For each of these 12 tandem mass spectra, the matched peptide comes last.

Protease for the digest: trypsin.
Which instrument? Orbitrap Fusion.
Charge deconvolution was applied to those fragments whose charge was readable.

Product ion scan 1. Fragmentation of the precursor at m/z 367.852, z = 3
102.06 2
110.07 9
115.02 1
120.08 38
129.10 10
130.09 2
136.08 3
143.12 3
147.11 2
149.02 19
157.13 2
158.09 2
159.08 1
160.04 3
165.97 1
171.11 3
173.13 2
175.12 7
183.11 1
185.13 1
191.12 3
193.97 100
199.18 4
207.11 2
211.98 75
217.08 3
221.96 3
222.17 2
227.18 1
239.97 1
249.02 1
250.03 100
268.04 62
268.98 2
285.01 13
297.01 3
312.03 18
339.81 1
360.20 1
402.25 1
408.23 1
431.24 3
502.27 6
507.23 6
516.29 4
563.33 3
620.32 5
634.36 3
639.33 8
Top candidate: FSEVHAAQGR, probability 0.90
Assigned peaks: 102.06 [imm. E] | 110.07 [imm. H] | 120.08 [imm. F] | 158.09 [y_1-NH3] | 175.12 [y_1] | 207.11 [a_2] | 360.20 [y_3] | 431.24 [y_4] | 502.27 [y_5] | 639.33 [y_6]

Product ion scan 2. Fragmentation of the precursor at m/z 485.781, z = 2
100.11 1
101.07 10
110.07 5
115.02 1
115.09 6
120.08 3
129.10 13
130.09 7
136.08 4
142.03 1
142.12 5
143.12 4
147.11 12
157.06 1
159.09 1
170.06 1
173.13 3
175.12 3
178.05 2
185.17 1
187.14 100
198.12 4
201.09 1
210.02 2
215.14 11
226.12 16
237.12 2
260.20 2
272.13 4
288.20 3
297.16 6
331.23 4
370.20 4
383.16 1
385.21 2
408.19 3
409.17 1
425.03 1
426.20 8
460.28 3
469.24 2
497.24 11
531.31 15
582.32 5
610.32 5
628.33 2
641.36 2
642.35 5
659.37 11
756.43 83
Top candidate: TIPQAEALK, probability 0.99
Assigned peaks: 101.07 [imm. Q] | 129.10 [y_1-H2O] | 130.09 [y_1-NH3] | 147.11 [y_1] | 187.14 [a_2] | 198.12 [int(PQ-CO)] | 201.09 [int(AE)] | 215.14 [b_2] | 226.12 [int(PQ)] | 260.20 [y_2] | 272.13 [int(AEA)] | 297.16 [int(PQA)] | 331.23 [y_3] | 370.20 [y_7-NH3++] | 385.21 [int(AEAL)] | 426.20 [int(PQAE)] | 460.28 [y_4] | 497.24 [int(PQAEA)] | 531.31 [y_5] | 610.32 [int(PQAEAL)] | 641.36 [y_6-H2O] | 642.35 [y_6-NH3] | 659.37 [y_6] | 756.43 [y_7]

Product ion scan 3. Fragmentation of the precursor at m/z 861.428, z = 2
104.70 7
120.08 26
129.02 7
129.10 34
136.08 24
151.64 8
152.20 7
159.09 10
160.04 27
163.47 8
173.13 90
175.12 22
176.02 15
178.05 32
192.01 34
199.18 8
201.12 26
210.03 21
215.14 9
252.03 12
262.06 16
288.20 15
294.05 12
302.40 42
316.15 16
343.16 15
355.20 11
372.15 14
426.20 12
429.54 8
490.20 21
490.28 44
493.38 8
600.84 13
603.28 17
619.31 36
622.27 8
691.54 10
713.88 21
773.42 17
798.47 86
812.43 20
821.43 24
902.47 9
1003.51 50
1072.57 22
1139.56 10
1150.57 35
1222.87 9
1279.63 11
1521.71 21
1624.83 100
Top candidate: TVDAGGAFGLVDEPAFR, probability 0.90
Assigned peaks: 120.08 [imm. F] | 173.13 [a_2] | 175.12 [y_1] | 201.12 [b_2] | 316.15 [b_3] | 343.16 [int(VDAG)] | 426.20 [b_5-H2O] | 490.28 [y_4] | 619.31 [y_5] | 1003.51 [y_9] | 1150.57 [y_10] | 1521.71 [y_15]

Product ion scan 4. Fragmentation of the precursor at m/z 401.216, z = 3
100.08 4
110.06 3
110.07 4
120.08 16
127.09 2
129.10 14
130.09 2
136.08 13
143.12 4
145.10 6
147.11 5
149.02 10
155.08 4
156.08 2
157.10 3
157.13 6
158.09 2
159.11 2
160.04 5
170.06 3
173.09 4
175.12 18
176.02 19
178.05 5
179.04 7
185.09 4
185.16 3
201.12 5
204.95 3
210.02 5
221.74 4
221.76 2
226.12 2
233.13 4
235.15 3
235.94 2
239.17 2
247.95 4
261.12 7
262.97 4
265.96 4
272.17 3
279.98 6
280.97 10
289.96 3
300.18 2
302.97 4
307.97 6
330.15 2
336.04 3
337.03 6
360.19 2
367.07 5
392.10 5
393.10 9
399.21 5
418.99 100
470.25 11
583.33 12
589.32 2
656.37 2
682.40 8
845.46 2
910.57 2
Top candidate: ATSPYVLASHR, probability 0.99
Assigned peaks: 110.07 [imm. H] | 136.08 [imm. Y] | 145.10 [a_2] | 155.08 [b_2-H2O] | 158.09 [y_1-NH3] | 173.09 [b_2] | 175.12 [y_1] | 360.19 [int(PYV)] | 399.21 [y_3] | 470.25 [y_4] | 583.33 [y_5] | 682.40 [y_6] | 845.46 [y_7]

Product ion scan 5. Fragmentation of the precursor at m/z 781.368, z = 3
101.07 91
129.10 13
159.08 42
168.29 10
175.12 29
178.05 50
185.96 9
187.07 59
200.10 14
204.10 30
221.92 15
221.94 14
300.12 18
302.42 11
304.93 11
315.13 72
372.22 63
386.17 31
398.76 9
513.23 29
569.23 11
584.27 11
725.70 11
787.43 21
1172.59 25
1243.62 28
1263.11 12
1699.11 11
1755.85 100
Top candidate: DAQASNPDSNVAAAQDGTEKPAGK, probability 0.90
Assigned peaks: 101.07 [imm. Q] | 129.10 [y_1-H2O] | 159.08 [a_2] | 187.07 [b_2] | 200.10 [int(AQ)] | 300.12 [int(PDS)] | 315.13 [b_3] | 372.22 [y_4] | 386.17 [b_4] | 569.23 [b_6-H2O] | 584.27 [int(PDSNVA)] | 787.43 [y_8] | 1172.59 [y_12] | 1243.62 [y_13] | 1755.85 [y_18]

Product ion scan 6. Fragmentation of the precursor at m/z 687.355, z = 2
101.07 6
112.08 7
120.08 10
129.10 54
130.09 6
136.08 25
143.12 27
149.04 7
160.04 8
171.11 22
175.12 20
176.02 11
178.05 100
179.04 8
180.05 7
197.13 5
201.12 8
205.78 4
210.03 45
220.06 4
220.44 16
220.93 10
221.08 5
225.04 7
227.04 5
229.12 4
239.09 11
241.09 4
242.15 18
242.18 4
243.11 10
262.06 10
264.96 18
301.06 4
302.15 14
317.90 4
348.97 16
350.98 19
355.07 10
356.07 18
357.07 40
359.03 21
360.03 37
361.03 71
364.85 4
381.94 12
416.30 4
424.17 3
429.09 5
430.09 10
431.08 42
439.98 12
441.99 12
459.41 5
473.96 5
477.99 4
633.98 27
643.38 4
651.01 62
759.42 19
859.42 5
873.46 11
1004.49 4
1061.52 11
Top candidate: AVAAGMNPMDLKR, probability 0.90
Assigned peaks: 143.12 [a_2] | 171.11 [b_2] | 175.12 [y_1] | 242.15 [b_3] | 416.30 [y_3] | 759.42 [y_6] | 873.46 [y_7] | 1004.49 [y_8] | 1061.52 [y_9]

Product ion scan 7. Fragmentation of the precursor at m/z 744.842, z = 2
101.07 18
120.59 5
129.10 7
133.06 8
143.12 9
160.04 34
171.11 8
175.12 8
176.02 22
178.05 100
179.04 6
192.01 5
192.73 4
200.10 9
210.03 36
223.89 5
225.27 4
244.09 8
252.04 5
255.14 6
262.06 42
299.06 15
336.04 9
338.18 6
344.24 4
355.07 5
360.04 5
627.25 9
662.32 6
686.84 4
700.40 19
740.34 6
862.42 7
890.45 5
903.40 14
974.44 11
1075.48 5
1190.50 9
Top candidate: VAQDTAYLC[Carbamidomethyl]EYR, probability 0.99
Assigned peaks: 101.07 [imm. Q] | 143.12 [a_2] | 171.11 [b_2] | 175.12 [y_1] | 338.18 [y_2] | 627.25 [y_4] | 740.34 [y_5] | 862.42 [b_8] | 903.40 [y_6] | 974.44 [y_7] | 1075.48 [y_8] | 1190.50 [y_9]

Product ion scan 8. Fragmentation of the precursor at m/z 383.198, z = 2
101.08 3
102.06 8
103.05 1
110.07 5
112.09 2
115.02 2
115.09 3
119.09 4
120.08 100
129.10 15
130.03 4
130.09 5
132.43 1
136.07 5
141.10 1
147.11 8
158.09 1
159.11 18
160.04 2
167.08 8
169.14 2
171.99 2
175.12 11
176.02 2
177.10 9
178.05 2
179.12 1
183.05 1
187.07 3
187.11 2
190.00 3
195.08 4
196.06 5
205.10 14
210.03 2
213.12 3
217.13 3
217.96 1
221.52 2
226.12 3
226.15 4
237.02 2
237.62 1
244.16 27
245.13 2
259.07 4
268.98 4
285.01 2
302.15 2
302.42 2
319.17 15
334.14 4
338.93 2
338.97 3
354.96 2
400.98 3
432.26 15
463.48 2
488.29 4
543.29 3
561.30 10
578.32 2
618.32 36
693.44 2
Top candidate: FGELGSR, probability 0.98
Assigned peaks: 102.06 [imm. E] | 112.09 [imm. R-NH3] | 120.08 [imm. F] | 158.09 [y_1-NH3] | 175.12 [y_1] | 177.10 [a_2] | 187.07 [int(GE)] | 205.10 [b_2] | 302.15 [y_3-NH3] | 319.17 [y_3] | 334.14 [b_3] | 432.26 [y_4] | 543.29 [y_5-H2O] | 561.30 [y_5] | 618.32 [y_6]

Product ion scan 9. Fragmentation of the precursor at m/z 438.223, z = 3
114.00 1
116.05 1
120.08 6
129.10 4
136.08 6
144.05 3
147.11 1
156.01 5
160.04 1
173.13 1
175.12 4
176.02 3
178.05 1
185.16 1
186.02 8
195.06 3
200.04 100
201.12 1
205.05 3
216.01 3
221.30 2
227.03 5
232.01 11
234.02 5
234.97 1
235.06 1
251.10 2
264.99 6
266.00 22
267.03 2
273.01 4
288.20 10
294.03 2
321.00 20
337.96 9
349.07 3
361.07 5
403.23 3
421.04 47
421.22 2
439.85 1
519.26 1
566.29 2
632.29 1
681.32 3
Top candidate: FKDAGIDYDLR, probability 0.90
Assigned peaks: 120.08 [imm. F] | 136.08 [imm. Y] | 175.12 [y_1] | 288.20 [y_2] | 403.23 [y_3] | 519.26 [b_5] | 566.29 [y_4] | 681.32 [y_5]

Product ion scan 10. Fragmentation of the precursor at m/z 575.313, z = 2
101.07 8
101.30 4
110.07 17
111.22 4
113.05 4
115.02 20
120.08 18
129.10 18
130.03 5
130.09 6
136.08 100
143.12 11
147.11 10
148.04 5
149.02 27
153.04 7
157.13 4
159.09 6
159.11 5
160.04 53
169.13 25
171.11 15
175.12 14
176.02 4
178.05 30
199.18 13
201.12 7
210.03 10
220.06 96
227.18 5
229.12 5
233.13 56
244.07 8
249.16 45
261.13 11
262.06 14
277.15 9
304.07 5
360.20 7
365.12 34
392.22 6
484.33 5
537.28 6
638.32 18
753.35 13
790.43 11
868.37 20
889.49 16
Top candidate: M[Oxidation]IVGLDIGTSK, probability 0.90
Assigned peaks: 129.10 [y_1-H2O] | 130.09 [y_1-NH3] | 147.11 [y_1] | 233.13 [a_2] | 261.13 [b_2] | 360.20 [b_3] | 392.22 [y_4] | 790.43 [y_8] | 889.49 [y_9]

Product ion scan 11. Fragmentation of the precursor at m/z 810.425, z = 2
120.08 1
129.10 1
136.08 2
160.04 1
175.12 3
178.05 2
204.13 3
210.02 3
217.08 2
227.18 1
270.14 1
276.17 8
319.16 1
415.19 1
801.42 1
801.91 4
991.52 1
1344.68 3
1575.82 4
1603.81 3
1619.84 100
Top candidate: REELTPIAFSAETR, probability 0.90
Assigned peaks: 120.08 [imm. F] | 175.12 [y_1] | 276.17 [y_2] | 415.19 [b_3] | 801.91 [precursor-NH3++] | 991.52 [y_9] | 1344.68 [b_12] | 1619.84 [precursor]

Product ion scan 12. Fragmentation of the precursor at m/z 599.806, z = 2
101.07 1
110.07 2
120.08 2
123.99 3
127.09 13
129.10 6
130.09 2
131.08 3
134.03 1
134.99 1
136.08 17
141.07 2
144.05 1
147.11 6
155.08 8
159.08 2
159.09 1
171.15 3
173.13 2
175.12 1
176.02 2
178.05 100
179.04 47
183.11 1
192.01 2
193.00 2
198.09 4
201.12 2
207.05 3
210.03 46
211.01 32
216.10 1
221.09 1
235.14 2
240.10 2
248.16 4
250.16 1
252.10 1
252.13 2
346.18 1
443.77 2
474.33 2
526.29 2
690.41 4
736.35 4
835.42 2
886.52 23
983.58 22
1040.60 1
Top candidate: LSYVVEMTEK, probability 0.90
Assigned peaks: 129.10 [y_1-H2O] | 130.09 [y_1-NH3] | 136.08 [imm. Y] | 147.11 [y_1] | 173.13 [a_2] | 183.11 [b_2-H2O] | 201.12 [b_2] | 346.18 [b_3-H2O] | 736.35 [y_6] | 835.42 [y_7]